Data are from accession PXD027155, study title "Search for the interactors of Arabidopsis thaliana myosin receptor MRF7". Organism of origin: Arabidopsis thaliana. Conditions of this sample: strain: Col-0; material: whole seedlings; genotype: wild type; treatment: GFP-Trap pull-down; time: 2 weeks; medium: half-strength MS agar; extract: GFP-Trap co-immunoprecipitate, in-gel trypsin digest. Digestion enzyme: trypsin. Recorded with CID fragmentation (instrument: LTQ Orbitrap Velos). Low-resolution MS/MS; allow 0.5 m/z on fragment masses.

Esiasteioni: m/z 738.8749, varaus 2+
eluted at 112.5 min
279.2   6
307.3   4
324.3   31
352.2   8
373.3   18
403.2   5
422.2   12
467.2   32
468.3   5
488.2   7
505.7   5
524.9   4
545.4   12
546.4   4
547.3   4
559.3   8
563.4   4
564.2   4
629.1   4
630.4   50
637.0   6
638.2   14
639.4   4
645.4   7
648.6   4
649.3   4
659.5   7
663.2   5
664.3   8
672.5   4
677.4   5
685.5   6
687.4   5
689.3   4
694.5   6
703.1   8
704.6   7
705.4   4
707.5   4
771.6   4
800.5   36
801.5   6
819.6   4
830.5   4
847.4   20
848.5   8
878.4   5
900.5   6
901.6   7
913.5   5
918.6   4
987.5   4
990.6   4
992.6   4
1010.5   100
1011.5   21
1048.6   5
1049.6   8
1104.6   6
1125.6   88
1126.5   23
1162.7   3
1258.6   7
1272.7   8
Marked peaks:
a2 324.3
b2 352.2
y3 373.3
b3 467.2
b3 M+1 468.3
y4 488.2
y5 559.3
y11²⁺ 563.4
b4 564.2
y6 630.4
a5 649.3
b5-H2O 659.5
b5 677.4
y8 800.5
y8 M+1 801.5
b7 847.4
b7 M+1 848.5
b8-H2O 900.5
y9 913.5
b8 918.6
y10-H2O 992.6
y10 1010.5
y10 M+1 1011.5
b10 1104.6
y11 1125.6
y11 M+1 1126.5
y12 1272.7
Proposed peptides: {"[+57.0215]-FFDPLGLAADPEK": 0.75, "something unlisted": 0.25}